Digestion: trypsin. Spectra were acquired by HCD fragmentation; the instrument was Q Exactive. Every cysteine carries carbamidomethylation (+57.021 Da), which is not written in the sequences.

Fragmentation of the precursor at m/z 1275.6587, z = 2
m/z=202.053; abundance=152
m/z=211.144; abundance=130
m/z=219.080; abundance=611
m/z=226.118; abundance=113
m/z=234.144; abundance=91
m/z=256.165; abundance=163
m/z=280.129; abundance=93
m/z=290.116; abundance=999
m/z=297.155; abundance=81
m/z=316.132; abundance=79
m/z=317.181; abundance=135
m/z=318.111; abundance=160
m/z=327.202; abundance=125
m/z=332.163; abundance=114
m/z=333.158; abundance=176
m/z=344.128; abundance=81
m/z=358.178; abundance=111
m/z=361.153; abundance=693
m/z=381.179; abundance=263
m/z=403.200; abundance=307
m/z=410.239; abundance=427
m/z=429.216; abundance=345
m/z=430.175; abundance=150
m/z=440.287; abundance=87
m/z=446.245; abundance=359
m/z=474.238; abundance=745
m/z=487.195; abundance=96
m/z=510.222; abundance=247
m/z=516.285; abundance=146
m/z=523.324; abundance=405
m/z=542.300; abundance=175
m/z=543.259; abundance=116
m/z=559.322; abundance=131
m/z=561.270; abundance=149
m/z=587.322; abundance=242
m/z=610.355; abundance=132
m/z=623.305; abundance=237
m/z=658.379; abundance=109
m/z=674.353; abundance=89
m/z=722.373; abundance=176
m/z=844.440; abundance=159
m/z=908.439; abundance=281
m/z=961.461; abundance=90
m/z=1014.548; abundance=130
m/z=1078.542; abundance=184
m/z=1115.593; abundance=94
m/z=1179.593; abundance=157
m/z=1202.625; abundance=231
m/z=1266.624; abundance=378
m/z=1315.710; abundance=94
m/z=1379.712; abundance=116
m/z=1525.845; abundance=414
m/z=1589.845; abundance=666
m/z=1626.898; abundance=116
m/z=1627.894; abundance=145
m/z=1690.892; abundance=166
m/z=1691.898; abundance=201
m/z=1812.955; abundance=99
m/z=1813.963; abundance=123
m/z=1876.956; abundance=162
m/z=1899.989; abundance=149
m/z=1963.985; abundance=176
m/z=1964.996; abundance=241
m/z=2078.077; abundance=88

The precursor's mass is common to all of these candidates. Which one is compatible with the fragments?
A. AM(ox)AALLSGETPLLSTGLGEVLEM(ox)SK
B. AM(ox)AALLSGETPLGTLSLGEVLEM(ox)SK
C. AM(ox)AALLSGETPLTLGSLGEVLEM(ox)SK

A

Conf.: 99%
Matched peaks: 234.144 = y2; 381.179 = y3; 510.222 = y4; 623.305 = y5; 722.373 = y6; 908.439 = y8; 1078.542 = y10; 1179.593 = y11; 1266.624 = y12; 1379.712 = y13; 1589.845 = y15; 1690.892 = y16; 1876.956 = y18; 1963.985 = y19; 219.080 = b2; 290.116 = b3; 361.153 = b4; 474.238 = b5; 587.322 = b6; 674.353 = b7; 961.461 = b10; 317.181 = y3-CH4SO; 658.379 = y6-CH4SO; 844.440 = y8-CH4SO; 1014.548 = y10-CH4SO; 1115.593 = y11-CH4SO; 1202.625 = y12-CH4SO; 1315.710 = y13-CH4SO; 1525.845 = y15-CH4SO; 1626.898 = y16-CH4SO; 1812.955 = y18-CH4SO; 1899.989 = y19-CH4SO; 226.118 = b3-CH4SO; 297.155 = b4-CH4SO; 410.239 = b5-CH4SO; 523.324 = b6-CH4SO; 610.355 = b7-CH4SO; 333.158 = a4; 446.245 = a5; 211.144 = internal PL; 256.165 = internal AAL; 403.200 = internal M(ox)AAL; 1627.894 = y16-CH4SO isotope; 1691.898 = y16 isotope; 1813.963 = y18-CH4SO isotope; 1964.996 = y19 isotope